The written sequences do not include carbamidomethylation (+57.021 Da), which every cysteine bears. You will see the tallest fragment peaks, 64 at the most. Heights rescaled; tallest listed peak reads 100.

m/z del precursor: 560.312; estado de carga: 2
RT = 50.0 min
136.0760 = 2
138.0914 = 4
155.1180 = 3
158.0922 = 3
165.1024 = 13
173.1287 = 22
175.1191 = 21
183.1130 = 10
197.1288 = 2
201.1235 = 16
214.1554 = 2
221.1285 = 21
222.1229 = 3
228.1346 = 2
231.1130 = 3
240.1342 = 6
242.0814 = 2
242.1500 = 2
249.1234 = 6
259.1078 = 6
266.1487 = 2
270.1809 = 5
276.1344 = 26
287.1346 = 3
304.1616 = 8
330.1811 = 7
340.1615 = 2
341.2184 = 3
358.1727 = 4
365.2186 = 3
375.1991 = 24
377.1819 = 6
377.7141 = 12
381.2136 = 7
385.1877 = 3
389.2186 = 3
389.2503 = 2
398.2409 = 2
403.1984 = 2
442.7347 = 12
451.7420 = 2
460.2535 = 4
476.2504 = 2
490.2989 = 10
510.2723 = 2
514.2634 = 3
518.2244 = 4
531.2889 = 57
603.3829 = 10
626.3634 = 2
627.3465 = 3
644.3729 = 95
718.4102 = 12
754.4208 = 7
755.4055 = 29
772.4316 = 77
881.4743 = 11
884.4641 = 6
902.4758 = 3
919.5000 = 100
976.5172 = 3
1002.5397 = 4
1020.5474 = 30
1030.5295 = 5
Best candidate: VTFQLK[Formyl]AER (prob. 0.90)
Mods: formylation on K6
Chemical formula: C50H82N14O15
Theoretical neutral mass: 1118.6084 Da
Explained intensity: 82%
Bond coverage: 8 of 8
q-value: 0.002
Observed mass: 1118.609 Da
Identified fragments:
175.1191	y1
304.1616	y2
375.1991	y3
531.2889	y4
266.1487	y4²⁺
644.3729	y5
772.4316	y6
919.5000	y7
460.2535	y7²⁺
1020.5474	y8
201.1235	b2
476.2504	b4
158.0922	y1-NH3
287.1346	y2-NH3
358.1727	y3-NH3
514.2634	y4-NH3
626.3634	y5-H2O
627.3465	y5-NH3
754.4208	y6-H2O
755.4055	y6-NH3
377.7141	y6-H2O²⁺
902.4758	y7-NH3
451.7420	y7-NH3²⁺
1002.5397	y8-H2O
183.1130	b2-H2O
330.1811	b3-H2O
173.1287	a2
214.1554	internal QL-CO
221.1285	internal TF-CO
228.1346	internal K[Formyl]A
231.1130	internal TF-H2O
242.1500	internal QL
249.1234	internal TF
270.1809	internal LK[Formyl]
276.1344	internal FQ
341.2184	internal LK[Formyl]A
377.1819	internal TFQ
389.2186	internal FQL
398.2409	internal QLK[Formyl]

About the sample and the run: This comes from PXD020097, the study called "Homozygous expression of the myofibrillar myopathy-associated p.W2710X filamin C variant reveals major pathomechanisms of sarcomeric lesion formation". The sample originates from Mus musculus. Sample conditions: material: soleus muscle fiber sarcoplasm, laser-microdissected; extract: tryptic digest. The proteins underwent trypsin digestion. MS used: Q Exactive.